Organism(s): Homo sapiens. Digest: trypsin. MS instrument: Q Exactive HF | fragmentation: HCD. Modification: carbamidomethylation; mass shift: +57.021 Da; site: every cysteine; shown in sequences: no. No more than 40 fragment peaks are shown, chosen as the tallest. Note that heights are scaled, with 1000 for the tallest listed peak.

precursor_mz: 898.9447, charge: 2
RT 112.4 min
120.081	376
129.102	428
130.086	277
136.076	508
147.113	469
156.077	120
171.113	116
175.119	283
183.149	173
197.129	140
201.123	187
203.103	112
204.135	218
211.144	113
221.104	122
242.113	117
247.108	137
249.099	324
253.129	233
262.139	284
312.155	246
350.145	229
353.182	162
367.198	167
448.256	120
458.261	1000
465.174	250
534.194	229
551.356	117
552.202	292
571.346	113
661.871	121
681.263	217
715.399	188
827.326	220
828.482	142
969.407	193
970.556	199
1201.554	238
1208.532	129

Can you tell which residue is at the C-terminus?
Lysine (K)

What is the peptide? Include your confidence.
[-17.0265]-QHTDSFQAALGSLPVDK
ID confidence: confident, 99%

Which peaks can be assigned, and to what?
147.113 (y1), 262.139 (y2), 458.261 (y4), 571.346 (y5), 715.399 (y7), 828.482 (y8), 970.556 (y10), 249.099 (b2), 350.145 (b3), 465.174 (b4), 552.202 (b5), 827.326 (b7), 969.407 (b9), 129.102 (y1-H2O), 130.086 (y1-NH3), 534.194 (b5-H2O), 681.263 (b6-H2O), 1208.532 (b12-H2O), 221.104 (a2), 171.113 (internal-LG), 183.149 (internal-LP-CO), 197.129 (internal-PV), 201.123 (internal-SL), 211.144 (internal-LP), 312.155 (internal-PVD), 120.081 (F immonium)

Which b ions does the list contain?
b2, b3, b4, b5, b7 and b9.

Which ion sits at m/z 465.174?
The signal at m/z 465.174 corresponds to b4, namely the first 4 residues (QHTD), charge 1+.